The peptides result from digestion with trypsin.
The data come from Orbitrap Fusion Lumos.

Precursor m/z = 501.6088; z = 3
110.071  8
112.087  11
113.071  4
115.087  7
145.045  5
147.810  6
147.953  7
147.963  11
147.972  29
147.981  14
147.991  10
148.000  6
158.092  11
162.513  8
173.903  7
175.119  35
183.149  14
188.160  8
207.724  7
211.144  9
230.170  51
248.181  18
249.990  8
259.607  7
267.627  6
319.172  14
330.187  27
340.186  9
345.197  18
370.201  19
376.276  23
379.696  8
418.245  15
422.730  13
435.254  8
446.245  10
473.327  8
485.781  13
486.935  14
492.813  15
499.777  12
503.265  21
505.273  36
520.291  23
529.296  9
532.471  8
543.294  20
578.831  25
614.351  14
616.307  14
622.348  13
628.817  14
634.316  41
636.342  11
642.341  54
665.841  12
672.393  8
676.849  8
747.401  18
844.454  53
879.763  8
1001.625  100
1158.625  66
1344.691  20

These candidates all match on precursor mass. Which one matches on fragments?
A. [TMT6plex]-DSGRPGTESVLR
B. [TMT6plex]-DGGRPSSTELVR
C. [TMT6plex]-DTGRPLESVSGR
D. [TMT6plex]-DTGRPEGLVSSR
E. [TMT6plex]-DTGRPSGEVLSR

[TMT6plex]-DTGRPLESVSGR, option C. Matches among the b and y ions: 3 for A, 3 for B, 18 for C, 10 for D and 10 for E.

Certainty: high, 99%
Assignments: [(175.119, "y1"), (319.172, "y3"), (418.245, "y4"), (505.273, "y5"), (634.316, "y6"), (747.401, "y7"), (844.454, "y8"), (422.730, "y8^2"), (529.296, "y10^2"), (1158.625, "y11"), (345.197, "b1"), (446.245, "b2"), (503.265, "b3"), (330.187, "b4^2"), (435.254, "b6^2"), (499.777, "b7^2"), (543.294, "b8^2"), (636.342, "b10^2"), (158.092, "y1-17"), (616.307, "y6-18"), (520.291, "y10-18^2"), (642.341, "b4-17"), (370.201, "b5-17^2"), (183.149, "internal PL-28"), (211.144, "internal PL"), (340.186, "internal PLE"), (112.087, "R-17 immonium"), (230.170, "intact tag")]